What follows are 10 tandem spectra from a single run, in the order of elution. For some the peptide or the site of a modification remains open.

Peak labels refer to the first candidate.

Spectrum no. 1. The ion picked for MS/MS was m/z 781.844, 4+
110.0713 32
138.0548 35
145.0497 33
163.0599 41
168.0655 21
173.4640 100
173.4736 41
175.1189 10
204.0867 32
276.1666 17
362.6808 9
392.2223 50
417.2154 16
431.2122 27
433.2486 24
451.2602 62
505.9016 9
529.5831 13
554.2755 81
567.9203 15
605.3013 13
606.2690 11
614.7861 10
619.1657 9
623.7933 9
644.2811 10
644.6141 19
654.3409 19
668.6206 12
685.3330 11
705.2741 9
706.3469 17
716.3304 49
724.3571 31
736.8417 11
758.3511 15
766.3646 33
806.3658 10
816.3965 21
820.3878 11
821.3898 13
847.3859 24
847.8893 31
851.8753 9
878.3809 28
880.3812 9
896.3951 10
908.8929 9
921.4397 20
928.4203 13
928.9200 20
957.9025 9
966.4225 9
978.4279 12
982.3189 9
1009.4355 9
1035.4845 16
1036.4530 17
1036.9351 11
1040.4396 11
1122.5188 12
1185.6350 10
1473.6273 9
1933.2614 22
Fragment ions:
110.0713	H immonium
175.1189	y1
276.1666	y2
362.6808	b4++
431.2122	b5++
505.9016	b12+++
529.5831	b13+++
567.9203	b14+++
605.3013	y5
606.2690	b15+++
623.7933	b10-H2O++
644.6141	b16+++
706.3469	y6
724.3571	b4
758.3511	b12++
820.3878	y7
908.8929	b15++
921.4397	y8
957.9025	b16-NH3++
966.4225	b16++
1035.4845	y9
1036.4530	b18-H2O++
1036.9351	b18-NH3++
1122.5188	y10
Candidates, best first:
1. [TMT6plex]-QNHDHASGTSHNADDN[Deamidated]ASNTNTNTNTR - 55%
2. [TMT6plex]-QNHDHASGTSHNADDNASNTNTNTNTR selected as M+1 - 30%
3. [TMT6plex]-QNHDHASGTSHN[Deamidated]ADDNASNTNTNTNTR - 5%
The 1 Da shift has two readings: isotope or deamidation.
Protein match: Putative specific RNA polymerase II transcription factor (CTHT_0041170, G0SA66); Residues: 281-307; Organism: Chaetomium thermophilum; Observed mass: 3123.347 Da

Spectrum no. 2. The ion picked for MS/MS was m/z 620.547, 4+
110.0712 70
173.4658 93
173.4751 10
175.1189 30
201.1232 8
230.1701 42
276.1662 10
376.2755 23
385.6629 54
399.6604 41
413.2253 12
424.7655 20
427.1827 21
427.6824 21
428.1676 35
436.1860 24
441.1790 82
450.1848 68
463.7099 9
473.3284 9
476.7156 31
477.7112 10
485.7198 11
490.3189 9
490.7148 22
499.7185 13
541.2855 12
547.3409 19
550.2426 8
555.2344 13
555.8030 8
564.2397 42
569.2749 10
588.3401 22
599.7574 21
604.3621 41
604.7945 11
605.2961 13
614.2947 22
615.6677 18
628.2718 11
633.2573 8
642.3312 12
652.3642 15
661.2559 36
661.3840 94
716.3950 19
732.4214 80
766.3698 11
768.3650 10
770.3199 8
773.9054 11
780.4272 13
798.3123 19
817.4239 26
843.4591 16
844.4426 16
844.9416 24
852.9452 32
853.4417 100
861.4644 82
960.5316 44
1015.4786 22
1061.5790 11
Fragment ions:
110.0712	H immonium
175.1189	y1
230.1701	whole tag
276.1662	y2
413.2253	y3
541.2855	y4
555.8030	b8-H3PO4++
569.2749	b7++
604.7945	b8++
605.2961	b8++ isotope
642.3312	y5
766.3698	b4
768.3650	b11++
Candidates, best first:
1. [TMT6plex]-S[Phospho]LQQPHHAPTESSQTQHTR - 65%
2. another sequence or form - 35%
Observed mass: 2478.159 Da

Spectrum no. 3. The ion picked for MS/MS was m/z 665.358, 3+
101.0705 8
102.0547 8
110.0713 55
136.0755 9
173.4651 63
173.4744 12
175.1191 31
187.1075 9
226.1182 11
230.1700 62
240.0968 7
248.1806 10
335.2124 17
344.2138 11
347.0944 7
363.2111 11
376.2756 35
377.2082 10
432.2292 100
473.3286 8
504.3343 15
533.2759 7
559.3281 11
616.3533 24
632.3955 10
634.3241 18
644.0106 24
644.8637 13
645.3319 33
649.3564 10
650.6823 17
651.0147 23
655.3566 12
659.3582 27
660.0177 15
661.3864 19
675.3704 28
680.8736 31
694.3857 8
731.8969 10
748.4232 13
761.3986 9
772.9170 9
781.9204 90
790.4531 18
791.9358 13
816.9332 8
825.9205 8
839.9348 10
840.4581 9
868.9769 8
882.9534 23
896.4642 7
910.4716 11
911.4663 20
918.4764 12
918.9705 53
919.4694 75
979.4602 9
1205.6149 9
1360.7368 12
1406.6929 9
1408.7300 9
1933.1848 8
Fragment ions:
175.1191	y1
226.1182	PAG internal
230.1700	whole tag
432.2292	b2
533.2759	b3
634.3241	b4
645.3319	y7
659.3582	precursor-H2O+++
675.3704	b9++
680.8736	y12++
772.9170	y14-H2O++
781.9204	y14++
910.4716	b15++
1360.7368	y12
Candidates, best first:
1. [TMT6plex]-SN[Deamidated]TTPSSSK[TMT6plex]PAGGSTR - 50%
2. another sequence or form - 50%
Observed mass: 1993.052 Da

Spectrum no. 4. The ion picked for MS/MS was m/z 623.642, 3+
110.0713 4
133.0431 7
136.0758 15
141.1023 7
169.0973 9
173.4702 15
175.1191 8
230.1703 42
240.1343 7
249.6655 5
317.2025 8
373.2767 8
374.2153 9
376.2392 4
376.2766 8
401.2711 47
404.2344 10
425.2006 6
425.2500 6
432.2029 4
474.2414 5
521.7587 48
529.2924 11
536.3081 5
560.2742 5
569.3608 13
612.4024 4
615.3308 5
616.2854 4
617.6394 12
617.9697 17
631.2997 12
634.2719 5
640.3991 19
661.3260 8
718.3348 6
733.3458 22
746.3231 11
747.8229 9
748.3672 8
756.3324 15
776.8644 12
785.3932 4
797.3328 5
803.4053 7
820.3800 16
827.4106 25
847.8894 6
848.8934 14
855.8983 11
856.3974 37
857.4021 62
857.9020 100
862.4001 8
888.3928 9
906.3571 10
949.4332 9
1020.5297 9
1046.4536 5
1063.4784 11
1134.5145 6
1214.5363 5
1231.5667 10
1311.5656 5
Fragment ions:
230.1703	whole tag
317.2025	b1
376.2392	a2
376.2766	y1
404.2344	b2
615.3308	b5
617.6394	precursor-H2O+++
617.9697	precursor-NH3+++
733.3458	y14++
776.8644	y15++
1020.5297	y9
Candidates, best first:
1. [TMT6plex]-SSPGGPDGSGAGSNNK[TMT6plex] + a sodium ion in place of a proton (+21.982 Da) (site open) - 40%
2. another sequence or form - 60%
Observed mass: 1867.904 Da

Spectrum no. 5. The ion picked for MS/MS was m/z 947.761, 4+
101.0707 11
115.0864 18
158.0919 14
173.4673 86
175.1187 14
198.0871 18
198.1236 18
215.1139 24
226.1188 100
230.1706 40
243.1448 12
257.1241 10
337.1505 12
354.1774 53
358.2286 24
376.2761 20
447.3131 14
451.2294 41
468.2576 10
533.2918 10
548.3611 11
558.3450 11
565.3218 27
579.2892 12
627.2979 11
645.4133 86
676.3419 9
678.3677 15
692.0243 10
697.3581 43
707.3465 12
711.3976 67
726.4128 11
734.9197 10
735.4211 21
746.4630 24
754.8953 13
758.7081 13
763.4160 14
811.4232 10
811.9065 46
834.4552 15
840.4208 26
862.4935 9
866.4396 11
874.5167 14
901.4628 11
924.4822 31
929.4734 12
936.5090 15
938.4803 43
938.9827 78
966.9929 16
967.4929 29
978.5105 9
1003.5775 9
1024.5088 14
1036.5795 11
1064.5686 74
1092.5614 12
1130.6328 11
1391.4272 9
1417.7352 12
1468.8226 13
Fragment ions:
101.0707	Q immonium
230.1706	whole tag
354.1774	PQQ internal
358.2286	b1
376.2761	y1
447.3131	y2
451.2294	PQQP internal
548.3611	y3
579.2892	PQQPQ internal
645.4133	y4
676.3419	PQQPQP internal
707.3465	PQQPQQ internal
711.3976	b4
726.4128	y11-NH3++
734.9197	y11++
735.4211	y11++ isotope
746.4630	y5
874.5167	y6
936.5090	b6
1036.5795	a7
1064.5686	b7
1130.6328	y8
1417.7352	b10
1468.8226	y11
Candidates, best first:
1. [TMT6plex]-QPQQPQQPQQPQPQPQPQPQIQQQTPTAK[TMT6plex] selected as M+2 - 85%
2. another sequence or form - 15%
Theoretical neutral mass: 3785.0015 Da; Explained intensity: 41%; Protein match: 75k gamma secalin (CTHT_0066480, G0SGI8); Residues: 478-506; Organism: Chaetomium thermophilum; Observed mass: 3787.015 Da (M+2 peak); Order taken from the database: P2-Q4, P5-Q6, P8-Q10, P11-Q18, P19-I21

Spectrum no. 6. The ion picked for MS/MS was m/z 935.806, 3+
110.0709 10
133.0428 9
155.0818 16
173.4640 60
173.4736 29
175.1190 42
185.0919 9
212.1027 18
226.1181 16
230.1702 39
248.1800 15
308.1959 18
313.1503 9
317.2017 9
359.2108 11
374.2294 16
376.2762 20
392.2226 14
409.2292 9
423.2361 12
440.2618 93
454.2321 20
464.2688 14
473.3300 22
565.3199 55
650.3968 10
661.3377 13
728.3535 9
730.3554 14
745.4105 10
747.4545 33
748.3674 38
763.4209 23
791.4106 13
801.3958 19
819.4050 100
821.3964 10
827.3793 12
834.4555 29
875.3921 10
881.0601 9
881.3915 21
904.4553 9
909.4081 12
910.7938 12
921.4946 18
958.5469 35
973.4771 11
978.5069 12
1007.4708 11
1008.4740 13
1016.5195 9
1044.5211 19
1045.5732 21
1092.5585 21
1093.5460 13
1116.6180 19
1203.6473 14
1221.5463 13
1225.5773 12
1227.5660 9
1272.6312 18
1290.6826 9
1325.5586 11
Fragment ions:
155.0818	PG internal
175.1190	y1
185.0919	SP internal
212.1027	PN internal
226.1181	APG internal
230.1702	whole tag
308.1959	PPI internal
313.1503	SAPG internal
359.2108	b1
374.2294	y7++
423.2361	y4-NH3
440.2618	y4
454.2321	PGALD internal
650.3968	y6
661.3377	b4
730.3554	b5-H2O
747.4545	y7
748.3674	b5
791.4106	a6
801.3958	b6-H2O
819.4050	b6
958.5469	y9
973.4771	b8
1016.5195	a9
1044.5211	b9
1045.5732	y10
1116.6180	y11
1203.6473	y12
1272.6312	b11
1290.6826	y13
Candidates, best first:
1. [TMT6plex]-ESSQSAPGALDAGN[Deamidated]SSASPNPPIPPAR - 50%
2. [TMT6plex]-ESSQSAPGALDAGNSSASPNPPIPPAR selected as M+1 - 40%
The 1 Da shift has two readings: isotope or deamidation.
Protein match: Actin interacting protein 3 C-terminal domain-containing protein (CTHT_0015710, G0S222); Residues: 209-235; Organism: Chaetomium thermophilum; Observed mass: 2804.396 Da

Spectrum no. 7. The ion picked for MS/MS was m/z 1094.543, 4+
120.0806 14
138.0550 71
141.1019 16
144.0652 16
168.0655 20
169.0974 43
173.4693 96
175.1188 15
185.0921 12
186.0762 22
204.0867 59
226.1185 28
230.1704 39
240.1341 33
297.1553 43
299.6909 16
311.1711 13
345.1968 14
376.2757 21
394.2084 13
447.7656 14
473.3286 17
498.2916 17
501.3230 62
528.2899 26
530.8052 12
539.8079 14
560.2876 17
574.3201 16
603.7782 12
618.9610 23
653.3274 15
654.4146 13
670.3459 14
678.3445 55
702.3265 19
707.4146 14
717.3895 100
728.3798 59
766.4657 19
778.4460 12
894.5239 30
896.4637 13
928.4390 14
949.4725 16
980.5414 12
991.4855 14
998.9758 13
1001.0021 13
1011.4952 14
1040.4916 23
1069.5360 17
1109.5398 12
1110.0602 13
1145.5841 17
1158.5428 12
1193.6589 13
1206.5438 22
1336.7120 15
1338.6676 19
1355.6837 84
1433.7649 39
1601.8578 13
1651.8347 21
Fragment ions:
120.0806	F immonium
230.1704	whole tag
297.1553	QPA internal
345.1968	b1
376.2757	y1
394.2084	QPAP internal
702.3265	b6-H3PO4
707.4146	y4
717.3895	y12++
778.4460	y5
980.5414	y7
998.9758	b17++
1040.4916	b18-H2O++
1158.5428	b20++
1336.7120	y11
1338.6676	b25-H3PO4++
1433.7649	y12
1601.8578	y14
Candidates, best first:
1. [TMT6plex]-DGSSGS[Phospho]PAK[TMT6plex]EGSANAAATFAATTGQPAPPSATTTATETK[TMT6plex] - 50%
2. [TMT6plex]-DGSS[Phospho]GSPAK[TMT6plex]EGSANAAATFAATTGQPAPPSATTTATETK[TMT6plex] - 15%
3. [TMT6plex]-DGS[Phospho]SGSPAK[TMT6plex]EGSANAAATFAATTGQPAPPSATTTATETK[TMT6plex] - 15%
4. another sequence or form - 20%
The peaks do not settle the modification site.
Protein match: Translocation protein SEC62 (CTHT_0038490, G0S8L3); Residues: 361-399; Organism: Chaetomium thermophilum; Observed mass: 4374.143 Da

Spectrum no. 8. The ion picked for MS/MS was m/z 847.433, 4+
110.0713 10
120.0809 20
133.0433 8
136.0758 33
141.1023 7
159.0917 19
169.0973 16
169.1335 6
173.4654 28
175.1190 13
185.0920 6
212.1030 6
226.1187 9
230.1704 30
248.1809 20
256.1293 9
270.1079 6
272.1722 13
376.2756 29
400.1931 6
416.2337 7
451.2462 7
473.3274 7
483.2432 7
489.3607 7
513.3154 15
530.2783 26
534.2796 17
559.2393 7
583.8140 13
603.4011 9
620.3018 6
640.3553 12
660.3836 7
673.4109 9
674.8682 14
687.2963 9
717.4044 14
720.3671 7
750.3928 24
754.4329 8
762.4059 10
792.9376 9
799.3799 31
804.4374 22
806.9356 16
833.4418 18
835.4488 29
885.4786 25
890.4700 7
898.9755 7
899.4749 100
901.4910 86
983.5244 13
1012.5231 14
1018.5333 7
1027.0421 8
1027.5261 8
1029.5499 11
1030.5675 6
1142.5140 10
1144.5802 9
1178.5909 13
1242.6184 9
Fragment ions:
120.0809	F immonium
141.1023	PA-CO internal
169.0973	PA internal
175.1190	y1
185.0920	PS internal
212.1030	NP internal
226.1187	QP internal
230.1704	whole tag
256.1293	PAS internal
270.1079	PGD internal
272.1722	y2
416.2337	b2
451.2462	y9++
513.3154	y5
530.2783	b3
559.2393	PASSTD internal
660.3836	y6
717.4044	y7
750.3928	b10++
799.3799	b6
804.4374	y8
806.9356	b11++
835.4488	b12++
890.4700	b13-H2O++
899.4749	b13++
901.4910	y9
983.5244	b15++
1012.5231	y10-NH3
1027.0421	b16++
1029.5499	y10
1142.5140	b9
1144.5802	y11
1178.5909	b19++
1242.6184	b20++
Candidates, best first:
1. [TMT6plex]-GENPGDLDDK[TMT6plex]LGQPASSTDQPSGFGALPR selected as M+2 - 99%
Theoretical neutral mass: 3383.6999 Da; Explained intensity: 62%; Protein match: GYF domain-containing protein (CTHT_0064880, G0SG34); Residues: 476-504; Organism: Chaetomium thermophilum; Observed mass: 3385.703 Da (M+2 peak); Order taken from the database: G1-E2, P4-D6, L7-D9, P14-A15, S17-T18, G25-L27

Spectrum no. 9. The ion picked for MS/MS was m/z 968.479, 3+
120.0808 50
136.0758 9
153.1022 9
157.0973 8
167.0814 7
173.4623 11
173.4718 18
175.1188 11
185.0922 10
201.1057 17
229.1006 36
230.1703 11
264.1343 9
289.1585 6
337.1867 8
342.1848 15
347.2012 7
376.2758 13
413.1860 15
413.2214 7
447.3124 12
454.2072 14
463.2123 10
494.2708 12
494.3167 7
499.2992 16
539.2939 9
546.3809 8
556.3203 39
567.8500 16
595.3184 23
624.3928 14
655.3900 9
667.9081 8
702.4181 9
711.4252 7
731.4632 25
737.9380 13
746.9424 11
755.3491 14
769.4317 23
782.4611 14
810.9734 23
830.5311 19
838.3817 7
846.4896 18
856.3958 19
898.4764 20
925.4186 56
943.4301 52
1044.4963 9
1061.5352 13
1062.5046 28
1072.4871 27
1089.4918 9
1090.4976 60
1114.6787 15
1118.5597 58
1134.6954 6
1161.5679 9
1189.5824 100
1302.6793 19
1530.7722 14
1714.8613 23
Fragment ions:
120.0808	F immonium
136.0758	Y immonium
175.1188	y1
230.1703	whole tag
289.1585	y2
342.1848	PMI internal
413.1860	PSPM internal
413.2214	PMIA internal
499.2992	y4
539.2939	y5-NH3
556.3203	y5
655.3900	y6
769.4317	y7
898.4764	y8
1061.5352	y9
1118.5597	y10
1302.6793	y12
1530.7722	y14
1714.8613	y16
Candidates, best first:
1. [TMT6plex]-N[Deamidated]FTC[Carbamidomethyl]TSFVPSPMIAGYENVGPLNR selected as M+2 - 60%
2. [TMT6plex]-NFTC[Carbamidomethyl]TSFVPSPMIAGYENVGPLNR selected as M+3 - 30%
The 1 Da shift has two readings: isotope or deamidation.
Protein match: Putative ATP-binding cassette (ABC) transporter protein (CTHT_0046530, G0S9N5); Residues: 756-779; Organism: Chaetomium thermophilum; Observed mass: 2902.415 Da (M+2 peak)

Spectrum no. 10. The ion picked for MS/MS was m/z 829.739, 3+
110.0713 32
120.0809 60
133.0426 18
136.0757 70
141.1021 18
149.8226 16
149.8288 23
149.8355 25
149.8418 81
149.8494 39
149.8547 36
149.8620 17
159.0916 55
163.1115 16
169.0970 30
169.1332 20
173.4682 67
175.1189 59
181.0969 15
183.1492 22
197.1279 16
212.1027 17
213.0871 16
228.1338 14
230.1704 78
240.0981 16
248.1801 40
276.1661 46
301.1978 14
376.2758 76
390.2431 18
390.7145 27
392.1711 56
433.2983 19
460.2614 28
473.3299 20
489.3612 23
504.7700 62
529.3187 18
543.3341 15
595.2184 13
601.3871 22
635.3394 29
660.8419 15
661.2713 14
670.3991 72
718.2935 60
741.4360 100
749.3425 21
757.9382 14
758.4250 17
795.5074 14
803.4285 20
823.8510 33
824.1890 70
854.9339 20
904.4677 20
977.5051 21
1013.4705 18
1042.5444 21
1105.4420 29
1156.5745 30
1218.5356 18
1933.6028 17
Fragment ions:
133.0426	C(cam) immonium
159.0916	W immonium
175.1189	y1
212.1027	GGP internal
228.1338	IGG internal
230.1704	whole tag
392.1711	y3
460.2614	b2
529.3187	a3
661.2713	y6
670.3991	b4
718.2935	y7
741.4360	b5
1042.5444	b7
1105.4420	y10
1156.5745	b8
1218.5356	y11
Candidates, best first:
1. [TMT6plex]-ETPIAWN[Deamidated]NLLC[Carbamidomethyl]NIGGPN[Deamidated]GC[Carbamidomethyl]R - 95%
Theoretical neutral mass: 2486.1885 Da; Explained intensity: 34%; Protein match: Glucoamylase (CTHT_0002240, G0RZA2); Residues: 75-94; Organism: Chaetomium thermophilum; Observed mass: 2486.195 Da; Order taken from the database: E1-T2, P3-I4, W6-N7, C11-I13, G15-N17, G18-C19

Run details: The material is from Thermochaetoides thermophila. The sample: strain: CGMCC 3.17990; material: mycelium; medium: CCM medium; time: 3 days growth; temperature: 30, 50 and 55 °C mixed in one TMT set; fraction: 4. Protease used: trypsin. Fragment spectra were generated by HCD and measured on Q Exactive Plus.